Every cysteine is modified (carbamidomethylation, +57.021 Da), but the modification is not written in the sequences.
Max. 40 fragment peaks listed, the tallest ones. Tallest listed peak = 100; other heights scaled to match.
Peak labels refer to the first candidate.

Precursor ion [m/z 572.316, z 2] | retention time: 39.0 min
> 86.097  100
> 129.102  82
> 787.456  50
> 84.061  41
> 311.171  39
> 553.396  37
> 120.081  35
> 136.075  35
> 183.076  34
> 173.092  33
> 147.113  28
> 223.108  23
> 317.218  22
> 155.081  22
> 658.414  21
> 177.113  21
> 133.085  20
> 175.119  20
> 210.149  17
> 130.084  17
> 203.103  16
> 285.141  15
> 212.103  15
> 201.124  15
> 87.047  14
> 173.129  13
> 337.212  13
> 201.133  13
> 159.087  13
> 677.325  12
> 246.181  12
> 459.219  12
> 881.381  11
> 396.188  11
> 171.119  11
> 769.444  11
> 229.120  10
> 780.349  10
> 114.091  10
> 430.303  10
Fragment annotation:
m/z 86.097: imm L/I
m/z 129.102: y1-H2O+
m/z 147.113: y1+
m/z 173.092: a2+
m/z 183.076: b2-H2O+
m/z 246.181: y2+
m/z 317.218: y3+
m/z 430.303: y4+
m/z 658.414: y6+
m/z 769.444: y7-H2O+
m/z 787.456: y7+
Candidates:
- EAGVEDILAVK [confident]
Modifications: none
Theoretical neutral mass: 1142.6183 Da
Matched intensity: 43%
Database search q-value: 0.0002
Protein: 6-phosphogluconate dehydrogenase, decarboxylating (LOC112286472, A9SWZ7)
Precursor neutral mass: 1142.617 Da

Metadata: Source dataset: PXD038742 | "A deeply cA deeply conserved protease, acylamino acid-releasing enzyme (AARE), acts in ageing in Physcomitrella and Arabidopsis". The protease here was trypsin. Tandem mass spectra were obtained on Q Exactive.